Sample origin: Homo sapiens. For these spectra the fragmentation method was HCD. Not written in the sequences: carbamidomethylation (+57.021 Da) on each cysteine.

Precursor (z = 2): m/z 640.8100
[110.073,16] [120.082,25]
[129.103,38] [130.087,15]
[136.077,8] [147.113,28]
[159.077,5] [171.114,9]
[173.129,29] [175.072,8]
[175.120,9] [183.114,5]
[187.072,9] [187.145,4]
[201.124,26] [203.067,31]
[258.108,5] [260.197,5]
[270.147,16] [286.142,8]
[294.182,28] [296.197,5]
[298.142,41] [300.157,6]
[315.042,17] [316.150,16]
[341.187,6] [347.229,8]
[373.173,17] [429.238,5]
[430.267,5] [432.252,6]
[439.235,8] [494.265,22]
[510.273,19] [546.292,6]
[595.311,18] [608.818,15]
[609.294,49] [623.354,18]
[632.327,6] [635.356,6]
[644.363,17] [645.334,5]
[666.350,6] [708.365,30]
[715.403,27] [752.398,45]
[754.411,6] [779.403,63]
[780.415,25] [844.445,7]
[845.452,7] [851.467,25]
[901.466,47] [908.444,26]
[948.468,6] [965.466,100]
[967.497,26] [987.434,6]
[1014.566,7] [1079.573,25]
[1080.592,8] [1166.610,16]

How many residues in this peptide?
It has 12 residues.

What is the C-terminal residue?
Lysine, symbol K.

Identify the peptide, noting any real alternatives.
DSLGEAVDM(ox)SIK [99%]

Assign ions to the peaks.
129.103 y1-H2O, 130.087 y1-NH3, 147.113 y1, 175.072 a2, 203.067 b2, 258.108 int(GEA), 260.197 y2, 286.142 int(AVD), 298.142 b3-H2O, 300.157 int(LGE), 316.150 b3, 347.229 y3, 373.173 b4, 430.267 y4-CH4SO, 494.265 y4, 609.294 y5, 644.363 y6-CH4SO, 708.365 y6, 715.403 y7-CH4SO, 779.403 y7, 844.445 y8-CH4SO, 845.452 y8-CH4SO 13C, 901.466 y9-CH4SO, 908.444 y8, 965.466 y9